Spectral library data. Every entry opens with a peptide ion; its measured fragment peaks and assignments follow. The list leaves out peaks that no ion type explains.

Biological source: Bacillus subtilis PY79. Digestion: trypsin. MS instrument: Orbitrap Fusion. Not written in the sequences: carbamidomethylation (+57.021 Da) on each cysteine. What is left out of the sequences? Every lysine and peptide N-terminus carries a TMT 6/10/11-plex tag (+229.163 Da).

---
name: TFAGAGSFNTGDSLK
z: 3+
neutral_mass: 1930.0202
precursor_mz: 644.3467
masses: [120.081,198.087,216.098,230.170,262.119,331.218,376.277,478.287,489.361,521.330,549.325,576.394,606.347,649.389,674.393,677.384,691.420,734.405,748.442,793.444,803.427,821.438,849.490,940.511,945.520,946.509,950.494,963.531,968.507,1082.551]
heights: [56.8,4.9,10.9,86.7,5.0,12.5,100.0,12.9,50.7,3.8,21.4,58.4,51.4,10.6,3.5,38.6,23.6,50.9,45.0,21.7,37.4,64.5,13.6,9.4,4.8,6.3,6.7,5.1,12.8,17.9]
ann: ["immonium F","internal NT-H2O","internal NT","cleaved tag","internal FN","b1","y1","b2","y2","a3","b3","y3","b4","a5","y4-NH3","b5","y4","b6","y5","a7","b7-H2O","b7","y6","a8","y7-H2O","y7-NH3","b8-H2O","y7","b8","b9"]
P(correct): 0.99

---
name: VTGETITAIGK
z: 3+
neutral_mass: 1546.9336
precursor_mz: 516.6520
masses: [145.097,173.092,187.144,197.129,215.139,230.171,301.244,329.239,376.277,430.287,433.298,487.309,546.382,588.357,616.351,617.419,689.405,699.389,717.399,718.468,802.488,812.477,830.486,913.521,931.531,984.555,1002.565]
heights: [4.3,4.3,4.9,5.4,2.8,30.0,4.9,11.3,21.7,10.2,100.0,11.3,44.2,9.0,57.6,17.8,12.7,33.0,88.9,16.3,4.5,4.2,15.3,21.2,15.4,3.1,3.1]
ann: ["internal TA-CO","internal TA","internal TI-CO","internal TI-H2O","internal TI","cleaved tag","a1","b1","y1","b2","y2","b3","y3","a4","b4","y4","a5","b5-H2O","b5","y5","a6","b6-H2O","b6","b7-H2O","b7","b8-H2O","b8"]
P(correct): 0.99

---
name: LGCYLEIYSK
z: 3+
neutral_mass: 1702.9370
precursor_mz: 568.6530
masses: [102.055,136.076,230.171,315.261,343.255,376.277,400.277,463.309,532.313,560.308,626.373,695.377,723.372,739.457,808.463,836.456,868.500,937.504,965.499]
heights: [6.4,60.8,40.7,11.0,23.8,47.2,10.2,93.3,19.7,78.6,78.9,44.1,100.0,19.7,15.9,43.2,14.1,21.6,82.7]
ann: ["immonium E","immonium Y","cleaved tag","a1","b1","y1","b2","y2","a3","b3","y3","a4","b4","y4","a5","b5","y5","a6","b6"]
P(correct): 0.99